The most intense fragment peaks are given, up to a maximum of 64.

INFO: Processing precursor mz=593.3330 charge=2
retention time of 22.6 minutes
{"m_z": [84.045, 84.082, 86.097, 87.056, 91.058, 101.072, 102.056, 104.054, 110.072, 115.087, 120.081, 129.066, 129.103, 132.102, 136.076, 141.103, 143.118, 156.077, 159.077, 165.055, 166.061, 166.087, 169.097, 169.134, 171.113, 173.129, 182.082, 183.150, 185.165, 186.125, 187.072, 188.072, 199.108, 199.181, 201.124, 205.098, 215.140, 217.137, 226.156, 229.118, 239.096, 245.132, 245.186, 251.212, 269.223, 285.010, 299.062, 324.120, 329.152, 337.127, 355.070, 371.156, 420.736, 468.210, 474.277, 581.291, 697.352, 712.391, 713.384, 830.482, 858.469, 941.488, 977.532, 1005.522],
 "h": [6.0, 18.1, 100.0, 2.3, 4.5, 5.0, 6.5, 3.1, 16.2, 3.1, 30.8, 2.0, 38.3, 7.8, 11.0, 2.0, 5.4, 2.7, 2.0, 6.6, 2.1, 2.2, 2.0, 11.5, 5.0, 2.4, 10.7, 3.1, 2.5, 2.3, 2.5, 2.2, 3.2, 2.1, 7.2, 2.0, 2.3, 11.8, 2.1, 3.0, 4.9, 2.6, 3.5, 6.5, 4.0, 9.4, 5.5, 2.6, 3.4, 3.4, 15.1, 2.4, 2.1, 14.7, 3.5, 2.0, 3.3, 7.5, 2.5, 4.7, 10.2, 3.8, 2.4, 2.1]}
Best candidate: IMKTPPASDLL 90%
Elemental formula: C53H92N12O16S | Theoretical neutral mass: 1184.6475 Da | Precursor error: +3.3 ppm | Matched intensity: 38% | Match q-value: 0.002 | Protein match: Large ribosomal subunit protein uL11 (rplK, A0A0K2G9T3) | Measured neutral mass: 1184.651 Da | Residues whose order the peaks leave open: I1-M2, K3-T4, P5-D9
Peak assignments:
y1 132.10
y2 245.19
y7 712.39
b2 245.13
b4 474.28
b9 941.49
a2 217.14
internal PASD 371.16
internal PPASD 468.21
internal PPASDL 581.29
imm. K-NH3 84.08
imm. L/I 86.10
imm. M 104.05

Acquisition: The sample analysed here came from Nitrospira moscoviensis. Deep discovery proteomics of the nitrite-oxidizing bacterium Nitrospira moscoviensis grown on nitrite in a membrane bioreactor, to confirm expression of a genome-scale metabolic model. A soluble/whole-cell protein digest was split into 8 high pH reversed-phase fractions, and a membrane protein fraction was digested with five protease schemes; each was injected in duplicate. Experimental condition: strain: M-1; genome: NZ_CP011801.1; material: cells; medium: NOB mineral salts medium with nitrite; setting: membrane bioreactor, steady state; extract: membrane protein fraction (DDM solubilised). Proteins were proteolysed with chymotrypsin. Acquisition instrument: Q Exactive.